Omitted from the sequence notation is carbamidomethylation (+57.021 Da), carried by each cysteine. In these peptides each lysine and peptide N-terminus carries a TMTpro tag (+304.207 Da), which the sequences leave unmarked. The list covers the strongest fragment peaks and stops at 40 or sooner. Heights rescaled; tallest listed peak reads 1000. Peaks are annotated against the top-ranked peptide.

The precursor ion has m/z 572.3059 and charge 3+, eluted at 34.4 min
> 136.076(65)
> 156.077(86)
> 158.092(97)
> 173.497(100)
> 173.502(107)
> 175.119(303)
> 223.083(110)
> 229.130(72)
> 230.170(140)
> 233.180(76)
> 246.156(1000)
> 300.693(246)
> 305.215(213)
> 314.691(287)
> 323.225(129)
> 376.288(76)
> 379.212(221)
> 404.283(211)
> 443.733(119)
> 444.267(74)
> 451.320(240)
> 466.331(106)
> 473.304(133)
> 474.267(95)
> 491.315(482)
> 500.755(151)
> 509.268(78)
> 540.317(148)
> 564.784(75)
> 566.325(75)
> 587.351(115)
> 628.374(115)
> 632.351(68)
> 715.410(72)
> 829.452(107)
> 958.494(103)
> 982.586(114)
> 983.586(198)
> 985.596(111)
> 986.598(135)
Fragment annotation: 246.156 = y2; 491.315 = b2; 175.119 = y1; 314.691 = b3^2; 379.212 = b4^2; 305.215 = whole tag; 404.283 = b1; 500.755 = b6^2; 473.304 = b2-18; 443.733 = b5^2; 587.351 = y5; 628.374 = b3; 829.452 = y7; 958.494 = y8; 158.092 = y1-17; 474.267 = y4; 376.288 = a1; 564.784 = b7^2; 229.130 = y2-17; 715.410 = y6
Ranked matches: {"VSHEENQLLDAR": "99%"}
Modified residues: only the fixed ones; Error: -0.7 ppm; Bonds covered: 10 of 11; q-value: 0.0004; Source protein: Cytomatrix protein p110, isoform CRA_a (Cmbp, A6KML2); Residues: 213-224; Measured neutral mass: 1713.896 Da; Order taken from the database: L9-D10

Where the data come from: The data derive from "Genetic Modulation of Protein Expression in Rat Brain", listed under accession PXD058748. The specimen is from Rattus norvegicus. The enzyme used for digestion was trypsin. Tandem mass spectra were obtained on Orbitrap Fusion by means of HCD fragmentation.